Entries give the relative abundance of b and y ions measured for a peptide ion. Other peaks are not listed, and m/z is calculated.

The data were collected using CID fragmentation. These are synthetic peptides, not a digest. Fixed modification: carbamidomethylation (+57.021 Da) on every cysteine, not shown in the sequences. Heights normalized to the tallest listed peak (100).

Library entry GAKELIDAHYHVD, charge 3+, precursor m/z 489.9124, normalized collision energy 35
x=371.169 y=100 [y6++];
x=618.312 y=97 [b11++];
x=468.251 y=53 [b9++];
x=727.398 y=38 [b7];
x=670.294 y=30 [y5];
x=670.336 y=30 [y11++];
x=606.288 y=27 [y10++];
x=667.846 y=24 [b12++];
x=533.235 y=22 [y4];
x=612.372 y=16 [b6];
x=335.651 y=14 [y5++];
x=233.113 y=14 [y2];
x=428.683 y=13 [y7++];
x=541.767 y=10 [y9++];
x=499.287 y=8 [b5];
x=856.358 y=7 [y7];
x=370.172 y=6 [y3];
x=386.203 y=6 [b4];
x=798.436 y=5 [b8];
x=549.783 y=5 [b10++];
x=741.331 y=4 [y6];
x=257.161 y=3 [b3];
x=399.721 y=3 [b8++];
x=364.203 y=3 [b7++];
x=306.689 y=2 [b6++];
x=250.147 y=1 [b5++];
x=969.442 y=1 [y8];
x=1098.558 y=1 [b10];
x=935.495 y=1 [b9];
x=485.225 y=1 [y8++];
x=267.121 y=1 [y4++];
x=1082.526 y=1 [y9]

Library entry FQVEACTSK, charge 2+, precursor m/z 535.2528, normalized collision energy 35
x=794.371 y=100 [y7];
x=276.134 y=47 [b2];
x=695.303 y=37 [y6];
x=375.203 y=14 [b3];
x=566.260 y=11 [y5];
x=504.245 y=7 [b4];
x=495.223 y=5 [y4];
x=461.719 y=3 [y8++];
x=335.193 y=2 [y3];
x=575.282 y=1 [b5];
x=735.313 y=1 [b6];
x=922.430 y=1 [y8];
x=234.145 y=1 [y2];
x=248.115 y=1 [y4++];
x=923.393 y=1 [b8];
x=836.361 y=1 [b7];
x=397.689 y=1 [y7++];
x=283.634 y=1 [y5++]

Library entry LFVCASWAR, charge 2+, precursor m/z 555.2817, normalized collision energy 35
x=849.404 y=100 [y7];
x=750.335 y=74 [y6];
x=425.205 y=57 [y7++];
x=261.160 y=40 [b2];
x=590.305 y=30 [y5];
x=519.267 y=28 [y4];
x=591.296 y=17 [b5];
x=520.259 y=14 [b4];
x=360.228 y=13 [b3];
x=432.235 y=13 [y3];
x=498.740 y=10 [y8++];
x=935.444 y=6 [b8];
x=678.328 y=6 [b6];
x=246.156 y=6 [y2];
x=864.407 y=4 [b7];
x=175.119 y=4 [y1];
x=260.137 y=3 [y4++];
x=996.472 y=3 [y8];
x=375.671 y=2 [y6++]

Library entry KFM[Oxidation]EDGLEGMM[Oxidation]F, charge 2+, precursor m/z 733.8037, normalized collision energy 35
x=651.264 y=100 [b11++];
x=966.424 y=59 [b8];
x=1154.486 y=51 [b10];
x=837.381 y=34 [b7];
x=313.122 y=33 [y2];
x=501.184 y=24 [y4];
x=630.226 y=21 [y5];
x=667.276 y=17 [b5];
x=1023.445 y=11 [b9];
x=800.332 y=10 [y7];
x=577.746 y=9 [b10++];
x=1044.401 y=8 [y9];
x=552.249 y=6 [b4];
x=423.206 y=6 [b3];
x=915.359 y=6 [y8];
x=444.162 y=5 [y3];
x=1191.437 y=4 [y10];
x=276.171 y=3 [b2];
x=1301.521 y=3 [b11];
x=512.226 y=2 [b9++];
x=743.310 y=1 [y6];
x=419.194 y=1 [b7++];
x=1338.505 y=1 [y11]